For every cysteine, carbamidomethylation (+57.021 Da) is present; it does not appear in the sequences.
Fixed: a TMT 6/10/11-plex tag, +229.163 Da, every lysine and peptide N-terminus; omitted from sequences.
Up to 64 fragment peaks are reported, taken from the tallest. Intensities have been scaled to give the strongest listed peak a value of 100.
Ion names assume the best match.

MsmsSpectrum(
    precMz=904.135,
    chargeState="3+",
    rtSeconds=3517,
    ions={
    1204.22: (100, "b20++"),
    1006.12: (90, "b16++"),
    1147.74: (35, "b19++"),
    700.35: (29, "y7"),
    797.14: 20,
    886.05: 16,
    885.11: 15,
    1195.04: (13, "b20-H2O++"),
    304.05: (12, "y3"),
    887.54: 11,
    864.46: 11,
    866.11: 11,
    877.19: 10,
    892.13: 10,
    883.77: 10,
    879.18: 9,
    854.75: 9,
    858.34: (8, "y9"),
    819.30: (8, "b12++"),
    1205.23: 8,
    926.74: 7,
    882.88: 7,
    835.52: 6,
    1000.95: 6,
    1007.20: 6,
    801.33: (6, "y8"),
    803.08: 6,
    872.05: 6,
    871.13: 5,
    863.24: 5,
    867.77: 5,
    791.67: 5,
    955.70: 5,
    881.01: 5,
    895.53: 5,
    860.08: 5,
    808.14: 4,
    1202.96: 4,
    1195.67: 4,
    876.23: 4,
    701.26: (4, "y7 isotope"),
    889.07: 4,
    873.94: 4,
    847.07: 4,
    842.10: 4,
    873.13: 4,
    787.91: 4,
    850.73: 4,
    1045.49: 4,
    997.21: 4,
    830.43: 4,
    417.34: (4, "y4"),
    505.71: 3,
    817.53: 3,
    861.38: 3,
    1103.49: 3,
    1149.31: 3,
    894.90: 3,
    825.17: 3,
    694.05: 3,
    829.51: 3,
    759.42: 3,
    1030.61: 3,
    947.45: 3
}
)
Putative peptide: APAPSKPGESQESQGTPGELPST
Match probability: 90%
Also possible: none in contention
PTMs: only the fixed ones | Theoretical neutral mass: 2709.3863 Da | Intensity explained: 49% | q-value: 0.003 | Protein: G-protein coupled receptor 157 (GPR157, Q5UAW9) | Protein's organism: Homo sapiens | Observed mass: 2709.383 Da

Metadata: Sample from Homo sapiens. Sample conditions: fraction: 17. Proteins were cut into peptides with trypsin. The instrument in this experiment was Orbitrap Fusion Lumos; ions were fragmented by CID. Fragment m/z values are accurate only to about 0.5.